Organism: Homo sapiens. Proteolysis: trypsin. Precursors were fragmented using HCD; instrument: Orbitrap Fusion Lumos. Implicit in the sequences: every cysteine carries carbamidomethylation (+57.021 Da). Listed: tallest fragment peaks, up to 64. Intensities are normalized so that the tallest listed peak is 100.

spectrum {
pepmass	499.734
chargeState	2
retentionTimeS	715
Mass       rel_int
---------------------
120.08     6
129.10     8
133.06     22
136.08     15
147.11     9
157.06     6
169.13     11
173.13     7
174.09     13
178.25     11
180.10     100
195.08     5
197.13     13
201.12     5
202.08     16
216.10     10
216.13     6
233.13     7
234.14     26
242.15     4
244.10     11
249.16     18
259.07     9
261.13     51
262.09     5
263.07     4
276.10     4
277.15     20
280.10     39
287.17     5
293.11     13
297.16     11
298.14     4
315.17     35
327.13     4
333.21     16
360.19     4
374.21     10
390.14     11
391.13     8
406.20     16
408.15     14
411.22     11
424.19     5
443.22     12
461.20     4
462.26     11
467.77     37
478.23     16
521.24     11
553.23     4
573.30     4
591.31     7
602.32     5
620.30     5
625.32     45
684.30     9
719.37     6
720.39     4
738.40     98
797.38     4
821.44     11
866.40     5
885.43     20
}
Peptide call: NSLYLQM(+15.99)N
ID confidence: almost certain
Lower-ranked matches: n/a
Modified residues: oxidation on M7 | Calculated monoisotopic mass: 997.4539 Da | Cleavages seen: 6 of 7 | Measured neutral mass: 997.453 Da | Specificity: one end was not made by the enzyme | Order not shown by the fragments: N1-S2
Peaks accounted for: 133.06 -> y1, 136.08 -> imm(Y), 174.09 -> a2, 202.08 -> b2, 216.10 -> y2-CH4SO, 262.09 -> y2-H2O, 263.07 -> y2-NH3, 280.10 -> y2, 287.17 -> a3, 297.16 -> b3-H2O, 298.14 -> b3-NH3, 315.17 -> b3, 390.14 -> y3-H2O, 391.13 -> y3-NH3, 408.15 -> y3, 461.20 -> b4-NH3, 478.23 -> b4, 521.24 -> y4, 573.30 -> b5-H2O, 591.31 -> b5, 620.30 -> y5-CH4SO, 684.30 -> y5, 719.37 -> b6, 797.38 -> y6, 866.40 -> b7